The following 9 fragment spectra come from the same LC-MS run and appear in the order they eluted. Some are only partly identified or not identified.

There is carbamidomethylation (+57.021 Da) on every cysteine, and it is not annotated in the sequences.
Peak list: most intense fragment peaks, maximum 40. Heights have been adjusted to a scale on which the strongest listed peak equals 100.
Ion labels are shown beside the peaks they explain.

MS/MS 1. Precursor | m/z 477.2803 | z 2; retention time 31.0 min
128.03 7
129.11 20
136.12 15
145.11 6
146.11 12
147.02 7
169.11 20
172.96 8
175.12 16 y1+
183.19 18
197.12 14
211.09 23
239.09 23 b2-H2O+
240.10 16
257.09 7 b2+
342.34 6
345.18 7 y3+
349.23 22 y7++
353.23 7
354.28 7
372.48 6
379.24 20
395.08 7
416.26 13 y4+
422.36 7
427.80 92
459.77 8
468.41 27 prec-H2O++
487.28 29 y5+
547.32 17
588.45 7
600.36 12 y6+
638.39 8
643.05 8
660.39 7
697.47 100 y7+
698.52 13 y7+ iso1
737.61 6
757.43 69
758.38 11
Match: QQPLAAVAR
Certainty: secure, 98%
Modified residues: none
Backbone bonds with an ion: 6 of 8
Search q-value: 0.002

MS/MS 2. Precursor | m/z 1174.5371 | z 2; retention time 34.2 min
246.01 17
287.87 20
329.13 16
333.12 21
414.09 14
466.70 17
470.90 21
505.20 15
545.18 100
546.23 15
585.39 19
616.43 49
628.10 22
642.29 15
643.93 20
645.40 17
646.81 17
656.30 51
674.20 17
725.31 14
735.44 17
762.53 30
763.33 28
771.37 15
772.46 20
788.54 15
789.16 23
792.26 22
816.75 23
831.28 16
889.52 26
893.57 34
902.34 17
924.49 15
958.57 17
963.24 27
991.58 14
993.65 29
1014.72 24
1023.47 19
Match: unassigned

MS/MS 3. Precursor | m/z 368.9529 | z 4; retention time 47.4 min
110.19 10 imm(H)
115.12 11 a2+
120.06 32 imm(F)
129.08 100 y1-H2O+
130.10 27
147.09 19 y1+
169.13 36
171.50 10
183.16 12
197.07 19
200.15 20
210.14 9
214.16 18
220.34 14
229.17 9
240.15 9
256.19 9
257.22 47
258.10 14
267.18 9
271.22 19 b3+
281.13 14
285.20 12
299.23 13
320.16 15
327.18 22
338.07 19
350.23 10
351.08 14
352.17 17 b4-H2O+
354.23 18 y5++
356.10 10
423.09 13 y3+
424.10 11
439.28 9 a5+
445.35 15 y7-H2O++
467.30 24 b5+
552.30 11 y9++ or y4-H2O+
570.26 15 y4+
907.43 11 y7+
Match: AAKVPVEAHFFEK
Certainty: secure, 98%
Modified residues: none
Backbone bonds with an ion: 7 of 12
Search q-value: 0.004

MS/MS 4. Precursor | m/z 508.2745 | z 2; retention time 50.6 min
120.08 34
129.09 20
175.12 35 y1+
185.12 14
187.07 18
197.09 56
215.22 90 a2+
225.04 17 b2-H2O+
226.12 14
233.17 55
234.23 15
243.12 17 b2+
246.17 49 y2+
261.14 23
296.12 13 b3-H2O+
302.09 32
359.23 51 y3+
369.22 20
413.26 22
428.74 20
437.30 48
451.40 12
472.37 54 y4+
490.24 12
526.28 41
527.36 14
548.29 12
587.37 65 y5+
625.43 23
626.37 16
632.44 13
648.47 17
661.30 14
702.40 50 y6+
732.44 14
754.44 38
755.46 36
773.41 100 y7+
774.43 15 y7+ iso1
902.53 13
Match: EIADDLIAR
Certainty: secure, 99%
Modified residues: none
Backbone bonds with an ion: 7 of 8
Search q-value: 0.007

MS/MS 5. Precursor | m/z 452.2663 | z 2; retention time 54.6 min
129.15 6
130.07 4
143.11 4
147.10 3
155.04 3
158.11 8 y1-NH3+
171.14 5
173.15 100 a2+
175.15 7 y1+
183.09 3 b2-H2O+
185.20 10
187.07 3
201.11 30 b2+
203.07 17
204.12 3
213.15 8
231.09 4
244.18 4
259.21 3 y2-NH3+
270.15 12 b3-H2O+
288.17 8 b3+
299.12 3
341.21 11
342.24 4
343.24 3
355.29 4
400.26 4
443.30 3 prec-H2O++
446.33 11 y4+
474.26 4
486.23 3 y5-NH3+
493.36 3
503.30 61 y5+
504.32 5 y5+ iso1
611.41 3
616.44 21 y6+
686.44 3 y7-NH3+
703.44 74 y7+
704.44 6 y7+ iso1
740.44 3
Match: SLSLGGLTR
Certainty: probable, 90%
Modified residues: none
Backbone bonds with an ion: 5 of 8
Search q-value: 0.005

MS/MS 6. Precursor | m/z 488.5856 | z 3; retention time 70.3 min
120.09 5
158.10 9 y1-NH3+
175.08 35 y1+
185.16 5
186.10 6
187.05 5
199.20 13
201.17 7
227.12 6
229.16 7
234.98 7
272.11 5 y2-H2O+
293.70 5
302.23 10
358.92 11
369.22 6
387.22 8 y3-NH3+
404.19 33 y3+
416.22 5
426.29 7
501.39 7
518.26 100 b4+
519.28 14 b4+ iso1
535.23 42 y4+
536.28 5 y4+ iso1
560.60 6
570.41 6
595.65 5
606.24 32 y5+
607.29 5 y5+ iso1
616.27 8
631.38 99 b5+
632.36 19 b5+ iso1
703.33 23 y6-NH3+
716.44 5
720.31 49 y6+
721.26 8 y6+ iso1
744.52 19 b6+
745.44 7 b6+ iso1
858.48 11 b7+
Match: FRVDIINAMNDR
Certainty: secure, 98%
Modified residues: none
Backbone bonds with an ion: 7 of 11
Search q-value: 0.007

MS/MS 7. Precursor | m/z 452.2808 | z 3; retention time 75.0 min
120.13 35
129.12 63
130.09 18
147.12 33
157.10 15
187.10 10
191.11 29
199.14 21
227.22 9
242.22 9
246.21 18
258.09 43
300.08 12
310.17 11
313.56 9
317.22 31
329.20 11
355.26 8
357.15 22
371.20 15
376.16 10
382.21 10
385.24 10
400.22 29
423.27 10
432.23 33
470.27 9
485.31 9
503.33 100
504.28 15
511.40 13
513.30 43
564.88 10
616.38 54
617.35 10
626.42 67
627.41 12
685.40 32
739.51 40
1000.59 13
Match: not identified

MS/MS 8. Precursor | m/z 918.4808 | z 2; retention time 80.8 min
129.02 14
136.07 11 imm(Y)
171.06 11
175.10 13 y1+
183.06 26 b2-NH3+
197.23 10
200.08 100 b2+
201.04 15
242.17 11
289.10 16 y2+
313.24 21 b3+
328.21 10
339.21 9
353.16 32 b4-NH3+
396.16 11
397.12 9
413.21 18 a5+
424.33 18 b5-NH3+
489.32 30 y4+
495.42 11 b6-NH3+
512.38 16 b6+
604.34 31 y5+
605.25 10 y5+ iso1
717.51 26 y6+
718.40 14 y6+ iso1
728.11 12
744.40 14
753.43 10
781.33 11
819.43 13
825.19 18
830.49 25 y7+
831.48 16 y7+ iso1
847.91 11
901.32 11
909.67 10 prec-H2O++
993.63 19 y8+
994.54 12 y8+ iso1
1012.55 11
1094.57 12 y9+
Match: AQIGAAETTYLLDTVNR
Certainty: secure, 99%
Modified residues: none
Backbone bonds with an ion: 11 of 16
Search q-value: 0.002

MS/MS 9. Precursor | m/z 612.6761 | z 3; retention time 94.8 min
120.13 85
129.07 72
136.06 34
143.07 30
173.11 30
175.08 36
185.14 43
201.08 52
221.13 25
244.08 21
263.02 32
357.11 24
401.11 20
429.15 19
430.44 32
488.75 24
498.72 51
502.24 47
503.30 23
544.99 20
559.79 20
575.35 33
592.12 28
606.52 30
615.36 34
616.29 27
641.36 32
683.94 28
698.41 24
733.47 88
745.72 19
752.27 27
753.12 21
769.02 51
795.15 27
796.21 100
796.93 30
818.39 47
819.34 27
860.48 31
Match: not identified

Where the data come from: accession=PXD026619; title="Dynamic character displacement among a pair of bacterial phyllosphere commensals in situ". The study's record names Rhizobium sp. Leaf68 and Sphingomonas sp. Leaf257. Two leaf commensal bacteria, Sphingomonas Leaf257 and Rhizobium Leaf68, were recovered from Arabidopsis phyllosphere after mono- or co-colonization and their proteomes compared. Growth on agar served as a reference to in planta conditions. The aim was to test whether co-occurrence shifts proteome allocation. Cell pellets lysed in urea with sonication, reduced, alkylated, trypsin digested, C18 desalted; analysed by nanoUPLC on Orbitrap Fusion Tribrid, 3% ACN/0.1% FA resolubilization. Protease for the digest: trypsin. Spectra were recorded on Orbitrap Fusion using HCD fragmentation. Fragment tolerance: 0.5 m/z.